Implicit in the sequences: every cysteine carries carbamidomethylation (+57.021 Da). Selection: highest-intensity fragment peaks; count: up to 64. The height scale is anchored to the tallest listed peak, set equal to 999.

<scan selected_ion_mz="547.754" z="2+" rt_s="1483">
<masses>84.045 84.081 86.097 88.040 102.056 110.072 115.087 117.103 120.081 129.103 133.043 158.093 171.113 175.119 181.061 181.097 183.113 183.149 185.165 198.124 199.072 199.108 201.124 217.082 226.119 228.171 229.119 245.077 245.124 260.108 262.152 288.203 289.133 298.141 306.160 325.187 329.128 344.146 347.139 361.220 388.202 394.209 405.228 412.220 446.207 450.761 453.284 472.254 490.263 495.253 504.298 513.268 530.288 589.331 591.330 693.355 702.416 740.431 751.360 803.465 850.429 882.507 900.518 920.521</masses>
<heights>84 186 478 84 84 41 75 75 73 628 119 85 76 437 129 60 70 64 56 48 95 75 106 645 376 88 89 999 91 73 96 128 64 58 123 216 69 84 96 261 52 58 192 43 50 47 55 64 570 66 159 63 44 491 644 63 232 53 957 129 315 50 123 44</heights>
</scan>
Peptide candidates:
1. DEVCSVVMR - 99%
Modifications: only the fixed ones
Formula: C43H75N13O16S2
Calculated monoisotopic mass: 1093.4896 Da
Precursor neutral mass: 1093.493 Da
Ions assigned: [(84.05, "immonium E-H2O"), (88.04, "a1"), (102.06, "immonium E"), (133.04, "immonium C(cam)"), (158.09, "y1-NH3"), (175.12, "y1"), (201.12, "internal EV-CO"), (217.08, "a2"), (229.12, "internal EV"), (245.08, "b2"), (260.11, "internal VC"), (289.13, "y2-NH3"), (306.16, "y2"), (329.13, "internal VCS-H2O"), (344.15, "b3"), (347.14, "internal VCS"), (388.20, "y3-NH3"), (405.23, "y3"), (446.21, "internal VCSV"), (504.30, "y4"), (591.33, "y5"), (751.36, "y6"), (850.43, "y7")]
Probable co-eluting peptide: KVPQVSTPTLVEVSR, 3+, precursor 547.32. Ions: b2 228.17, y2 262.15, y3 361.22, b4 453.28, y4 490.26, y5 589.33, y6 702.42, b7 740.43, y7 803.47, y8 900.52

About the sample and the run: Species sampled: Ursus arctos arctos. The sample: material: blood plasma (EDTA); extract: 50K MWCO filter permeate. The proteins were cleaved with trypsin. For these measurements the instrument was Q Exactive HF and fragmentation was done by HCD.